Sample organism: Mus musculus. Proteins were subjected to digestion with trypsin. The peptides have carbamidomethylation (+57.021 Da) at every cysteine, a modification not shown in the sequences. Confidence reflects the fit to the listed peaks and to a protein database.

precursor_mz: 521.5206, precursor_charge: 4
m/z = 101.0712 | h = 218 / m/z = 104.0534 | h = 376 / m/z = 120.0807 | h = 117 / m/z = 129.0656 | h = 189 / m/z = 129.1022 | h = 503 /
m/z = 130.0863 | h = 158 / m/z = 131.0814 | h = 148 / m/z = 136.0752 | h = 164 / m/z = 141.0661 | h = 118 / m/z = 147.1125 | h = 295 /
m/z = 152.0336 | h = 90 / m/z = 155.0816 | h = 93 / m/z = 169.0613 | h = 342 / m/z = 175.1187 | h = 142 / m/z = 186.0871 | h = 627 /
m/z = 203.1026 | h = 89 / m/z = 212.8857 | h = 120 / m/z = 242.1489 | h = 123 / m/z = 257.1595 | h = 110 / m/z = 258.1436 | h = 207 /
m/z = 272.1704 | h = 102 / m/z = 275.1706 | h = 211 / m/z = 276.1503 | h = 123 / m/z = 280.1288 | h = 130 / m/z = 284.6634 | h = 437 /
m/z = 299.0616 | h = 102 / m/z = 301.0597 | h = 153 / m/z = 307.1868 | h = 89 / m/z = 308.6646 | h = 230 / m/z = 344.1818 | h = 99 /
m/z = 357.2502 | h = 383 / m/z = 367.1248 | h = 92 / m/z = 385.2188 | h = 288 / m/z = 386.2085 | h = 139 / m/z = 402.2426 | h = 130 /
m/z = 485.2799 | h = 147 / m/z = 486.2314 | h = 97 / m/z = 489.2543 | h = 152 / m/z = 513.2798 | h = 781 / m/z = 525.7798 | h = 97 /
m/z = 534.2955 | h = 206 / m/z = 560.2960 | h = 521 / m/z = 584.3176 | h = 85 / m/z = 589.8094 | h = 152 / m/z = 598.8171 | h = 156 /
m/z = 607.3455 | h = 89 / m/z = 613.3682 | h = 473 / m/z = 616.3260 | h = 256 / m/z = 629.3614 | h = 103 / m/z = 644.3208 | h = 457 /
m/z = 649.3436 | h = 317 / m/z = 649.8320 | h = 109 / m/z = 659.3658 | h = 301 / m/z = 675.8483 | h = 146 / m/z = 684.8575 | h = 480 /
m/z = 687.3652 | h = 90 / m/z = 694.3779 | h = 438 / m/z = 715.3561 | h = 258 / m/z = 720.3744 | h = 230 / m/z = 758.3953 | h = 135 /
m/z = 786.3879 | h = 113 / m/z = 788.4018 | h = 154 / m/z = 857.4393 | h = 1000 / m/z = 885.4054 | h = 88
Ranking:
- IRDQMAATEQD[-18.0106]KTPLQQK (tentative, 60%)
- IRDQMAATEQDKT[-18.0106]PLQQK (doubtful, 25%)
- another sequence or form (doubtful, 15%)
Positional isomers that this scan does not fully resolve.
Protein: Sarcoplasmic/endoplasmic reticulum calcium ATPase 1 (Atp2a1, Q8R429); Precursor neutral mass: 2082.053 Da
Peak labels for the first candidate: 101.0712 -> imm(Q), 104.0534 -> imm(M), 129.1022 -> y1-H2O, 130.0863 -> y1-NH3, 147.1125 -> y1, 257.1595 -> y2-H2O, 258.1436 -> y2-NH3, 275.1706 -> y2, 307.1868 -> y5^2+, 385.2188 -> b3, 386.2085 -> y3-NH3, 485.2799 -> a4, 513.2798 -> b4, 525.7798 -> y9-NH3^2+, 534.2955 -> y9^2+, 589.8094 -> y10-H2O^2+, 598.8171 -> y10^2+, 613.3682 -> y5, 616.3260 -> a5, 644.3208 -> b5, 649.3436 -> y11^2+, 675.8483 -> y12-H2O^2+, 684.8575 -> y12^2+, 687.3652 -> a6, 715.3561 -> b6, 720.3744 -> y13^2+, 758.3953 -> a7, 786.3879 -> b7